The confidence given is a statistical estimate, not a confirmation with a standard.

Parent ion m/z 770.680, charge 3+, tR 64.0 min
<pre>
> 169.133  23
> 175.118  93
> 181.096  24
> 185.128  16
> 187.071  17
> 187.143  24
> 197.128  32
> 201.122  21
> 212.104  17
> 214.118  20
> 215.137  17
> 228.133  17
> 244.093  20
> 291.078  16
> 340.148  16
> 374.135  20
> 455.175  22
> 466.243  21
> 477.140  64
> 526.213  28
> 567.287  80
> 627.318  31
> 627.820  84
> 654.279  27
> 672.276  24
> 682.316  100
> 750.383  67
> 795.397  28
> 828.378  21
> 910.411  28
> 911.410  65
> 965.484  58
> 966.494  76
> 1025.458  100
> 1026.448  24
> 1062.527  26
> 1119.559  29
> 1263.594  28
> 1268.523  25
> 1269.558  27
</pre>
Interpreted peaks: 175.118 = y1 | 466.243 = y3 | 567.287 = y4 | 682.316 = y5 | 795.397 = y6 | 910.411 = y7 | 1025.458 = y8 | 1268.523 = y10 | 672.276 = b6 | 828.378 = b8 | 1026.448 = y18-17^2+ | 340.148 = b3-17 | 455.175 = b4-17 | 526.213 = b5-17 | 654.279 = b6-18 | 911.410 = b9-18 | 187.071 = int(DA) | 187.143 = int(TL-28) | 197.128 = int(TL-18) | 215.137 = int(TL) | 228.133 = int(LN) | 244.093 = int(NE)
ID: QLDDAEVGTLNEDDLDTYQR
Est. probability: 99%
Elemental formula: C95H148N26O41 | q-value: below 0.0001 | Observed mass: 2309.018 Da | Residues the ladder does not order: Q1-E6, V7-G8, T9-L10, N11-E12, Y18-Q19

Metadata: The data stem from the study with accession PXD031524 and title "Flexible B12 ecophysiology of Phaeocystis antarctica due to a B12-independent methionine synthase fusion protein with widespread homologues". Organism of origin: Phaeocystis antarctica. Tryptic digests of culture proteins; trap and C18 reverse-phase nano-LC (140 min gradient) on a Q Exactive Orbitrap, data-dependent top-10 MS2, label-free. Digestion enzyme: trypsin. The instrument used was Q Exactive.